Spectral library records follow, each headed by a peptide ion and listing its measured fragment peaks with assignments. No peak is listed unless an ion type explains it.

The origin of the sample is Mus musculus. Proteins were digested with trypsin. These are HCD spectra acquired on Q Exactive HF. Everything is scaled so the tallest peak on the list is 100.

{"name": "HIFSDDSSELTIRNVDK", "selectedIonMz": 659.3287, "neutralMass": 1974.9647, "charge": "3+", "data": [[102.0552, 9, "immonium E"], [110.0716, 60, "immonium H"], [120.0810, 13, "immonium F"], [129.1020, 10, "y(1)-H2O"], [130.0864, 13, "y(1)-NH3"], [147.1126, 18, "y(1)"], [207.1128, 5, "internal FS-CO"], [223.1551, 100, "a(2)"], [233.1644, 6, "internal IF-CO"], [235.1069, 4, "internal FS"], [251.1499, 56, "b(2)"], [261.1579, 3, "internal IF"], [262.1398, 13, "y(2)"], [318.0935, 3, "internal SDD"], [361.2086, 3, "y(3)"], [380.2050, 9, "b(3)-H2O"], [398.2192, 4, "b(3)"], [479.7867, 5, "y(8)²⁺"], [485.2463, 3, "b(4)"], [600.2774, 6, "b(5)"], [631.3440, 16, "y(5)"], [653.6569, 5, "p-NH3³⁺"], [688.8515, 8, "y(12)²⁺"], [715.2986, 8, "b(6)"], [744.4352, 9, "y(6)"], [746.3688, 6, "y(13)²⁺"], [784.3273, 3, "b(7)-H2O"], [789.8813, 15, "y(14)²⁺"], [802.3386, 4, "b(7)"], [808.3876, 4, "b(14)²⁺"], [827.4681, 3, "y(7)-H2O"], [828.4557, 4, "y(7)-NH3"], [845.4833, 23, "y(7)"], [854.4089, 7, "y(15)-H2O²⁺"], [863.4169, 49, "y(15)²⁺"], [871.3521, 5, "b(8)-H2O"], [889.3632, 3, "b(8)"], [915.4382, 5, "b(16)²⁺"], [919.9526, 11, "y(16)²⁺"], [958.5663, 12, "y(8)"], [1000.3889, 3, "b(9)-H2O"], [1018.4044, 9, "b(9)"], [1087.6063, 6, "y(9)"], [1174.6445, 8, "y(10)"], [1261.6566, 4, "y(11)"], [1491.7224, 4, "y(13)"]]}
Est. probability: 0.99

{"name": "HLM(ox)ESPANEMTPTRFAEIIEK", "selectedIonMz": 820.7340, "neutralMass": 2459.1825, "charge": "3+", "data": [[102.0552, 17, "immonium E"], [110.0717, 94, "immonium H"], [120.0809, 22, "immonium F"], [129.1023, 52, "y(1)-H2O"], [130.0862, 37, "y(1)-NH3"], [147.1127, 71, "y(1)"], [223.1549, 59, "a(2)"], [251.1499, 100, "b(2)"], [258.1446, 44, "y(2)-H2O"], [276.1548, 35, "y(2)"], [389.2386, 22, "y(3)"], [502.3244, 16, "y(4)"], [596.2478, 11, "b(5)-H2O"], [614.2571, 12, "b(5)"], [782.3574, 10, "b(7)"], [799.3997, 58, "p-CH4SO³⁺"], [814.7289, 16, "p-H2O³⁺"], [923.9660, 22, "y(16)²⁺"], [967.4757, 19, "y(17)²⁺"], [979.9467, 48, "b(17)²⁺"], [1022.9980, 11, "y(18)-H2O²⁺"], [1023.4780, 11, "y(18)-NH3²⁺"], [1025.4281, 10, "b(9)"], [1032.0084, 19, "y(18)²⁺"], [1036.4830, 55, "b(18)²⁺"], [1073.5278, 48, "y(19)-CH4SO²⁺"], [1093.0167, 19, "b(19)²⁺"], [1105.5308, 29, "y(19)²⁺"], [1106.0300, 48, "y(19)²⁺ isotope"], [1157.5344, 22, "b(20)²⁺"], [1162.0596, 10, "y(20)²⁺"], [1203.6508, 17, "y(10)"]]}
Est. probability: 0.99

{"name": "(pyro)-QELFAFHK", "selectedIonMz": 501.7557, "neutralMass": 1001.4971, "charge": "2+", "data": [[102.0547, 5, "immonium E"], [110.0715, 35, "immonium H"], [120.0809, 100, "immonium F"], [129.1021, 22, "y(1)-H2O"], [130.0860, 17, "y(1)-NH3"], [147.1125, 25, "y(1)"], [213.0862, 8, "a(2)"], [241.0812, 8, "b(2)"], [266.1615, 19, "y(2)-H2O"], [284.1711, 32, "y(2)"], [285.1335, 13, "internal FH"], [325.1773, 11, "y(5)²⁺"], [326.1688, 7, "a(3)"], [354.1648, 18, "b(3)"], [356.1720, 17, "internal AFH"], [381.7151, 4, "y(6)²⁺"], [413.2297, 5, "y(3)-H2O"], [431.2375, 24, "y(3)"], [484.2665, 7, "y(4)-H2O"], [649.3435, 47, "y(5)"], [762.4247, 7, "y(6)"]]}
Est. probability: 0.99

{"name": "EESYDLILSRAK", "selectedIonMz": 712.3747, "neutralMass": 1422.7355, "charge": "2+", "data": [[102.0553, 10, "a(1)"], [129.1024, 33, "y(1)-H2O"], [130.0862, 15, "y(1)-NH3"], [136.0756, 90, "immonium Y"], [147.1129, 33, "y(1)"], [201.1233, 29, "y(2)-NH3"], [223.1077, 40, "internal SY-CO"], [231.0967, 36, "a(2)"], [241.0817, 22, "b(2)-H2O"], [251.1022, 24, "internal SY"], [259.0923, 26, "b(2)"], [328.1136, 34, "b(3)-H2O"], [346.1255, 14, "b(3)"], [366.1283, 36, "internal SYD"], [461.2835, 49, "y(4)"], [491.1762, 11, "b(4)-H2O"], [574.3671, 100, "y(5)"], [583.3329, 24, "y(10)²⁺"], [606.2023, 36, "b(5)-H2O"], [624.2104, 10, "b(5)"], [647.8494, 10, "y(11)²⁺"], [687.4501, 80, "y(6)"], [703.3706, 41, "p-H2O²⁺"], [719.2854, 11, "b(6)-H2O"], [800.5350, 57, "y(7)"], [915.5609, 64, "y(8)"], [1078.6239, 28, "y(9)"], [1165.6611, 42, "y(10)"]]}
Est. probability: 0.99

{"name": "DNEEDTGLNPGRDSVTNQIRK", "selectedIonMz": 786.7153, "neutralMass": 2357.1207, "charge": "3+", "data": [[230.0769, 67, "b(2)"], [303.2144, 36, "y(2)"], [342.0945, 12, "b(3)-NH3"], [359.1189, 26, "b(3)"], [488.1622, 14, "b(4)"], [685.8787, 79, "y(12)²⁺"], [742.9009, 47, "y(13)²⁺"], [759.4482, 12, "y(6)"], [799.4417, 13, "y(14)²⁺"], [799.9459, 14, "y(14)²⁺ isotope"], [827.9512, 73, "y(15)²⁺"], [878.4793, 79, "y(16)²⁺"], [927.4775, 11, "y(17)-NH3²⁺"], [935.9905, 100, "y(17)²⁺"], [991.5099, 16, "y(18)-H2O²⁺"], [1000.5104, 76, "y(18)²⁺"], [1056.0255, 13, "y(19)-H2O²⁺"], [1056.5267, 19, "y(19)-NH3²⁺"], [1065.0295, 43, "y(19)²⁺"]]}
Est. probability: 0.99